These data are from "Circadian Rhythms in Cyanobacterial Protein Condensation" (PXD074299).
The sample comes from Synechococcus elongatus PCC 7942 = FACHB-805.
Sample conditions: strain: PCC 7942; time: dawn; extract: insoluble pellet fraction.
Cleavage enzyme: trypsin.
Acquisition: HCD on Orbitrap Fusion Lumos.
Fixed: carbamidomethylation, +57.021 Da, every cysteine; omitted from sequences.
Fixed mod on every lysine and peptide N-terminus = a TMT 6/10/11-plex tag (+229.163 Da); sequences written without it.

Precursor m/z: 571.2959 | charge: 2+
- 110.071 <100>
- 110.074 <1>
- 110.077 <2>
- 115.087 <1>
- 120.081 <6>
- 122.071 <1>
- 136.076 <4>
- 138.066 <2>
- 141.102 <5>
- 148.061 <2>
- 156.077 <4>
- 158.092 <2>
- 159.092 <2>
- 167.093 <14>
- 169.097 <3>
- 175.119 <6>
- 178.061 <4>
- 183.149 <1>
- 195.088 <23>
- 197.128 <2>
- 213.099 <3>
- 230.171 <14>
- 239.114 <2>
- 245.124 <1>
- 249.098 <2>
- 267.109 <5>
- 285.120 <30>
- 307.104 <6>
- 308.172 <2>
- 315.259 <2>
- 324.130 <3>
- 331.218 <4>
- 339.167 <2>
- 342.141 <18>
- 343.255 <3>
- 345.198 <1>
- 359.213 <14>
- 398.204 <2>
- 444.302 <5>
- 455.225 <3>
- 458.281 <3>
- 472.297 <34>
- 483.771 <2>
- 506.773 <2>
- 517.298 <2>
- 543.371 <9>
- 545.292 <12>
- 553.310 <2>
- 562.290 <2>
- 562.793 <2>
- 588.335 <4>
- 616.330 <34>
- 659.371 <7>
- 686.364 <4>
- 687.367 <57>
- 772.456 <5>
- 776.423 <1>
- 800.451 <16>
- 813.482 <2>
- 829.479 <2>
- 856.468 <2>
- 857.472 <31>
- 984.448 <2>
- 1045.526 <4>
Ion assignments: imm H (110.071); b4 (687.367); b3 (616.330); b6 (857.472); y2 (285.120); int(GH) (195.088); y3 (342.141); b5 (800.451); int(GH-CO) (167.093); cleaved tag (230.171); b1 (359.213); b2 (545.292); a4 (659.371); a5 (772.456); y2-H2O (267.109); a3 (588.335); a1 (331.218); y4 (455.225); y3-H2O (324.130); a2 (517.298); int(IGH) (308.172); a6 (829.479); parent-H2O^2+ (562.290); parent-H2O^2+ iso1 (562.793); imm W (159.092); y1 (148.061)
Candidate: EWAAIGHE - 0.99
Matched intensity: 74%; Backbone bonds with an ion: 7 of 7; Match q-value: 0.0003; Organism: Synechococcus elongatus; Precursor neutral mass: 1140.577 Da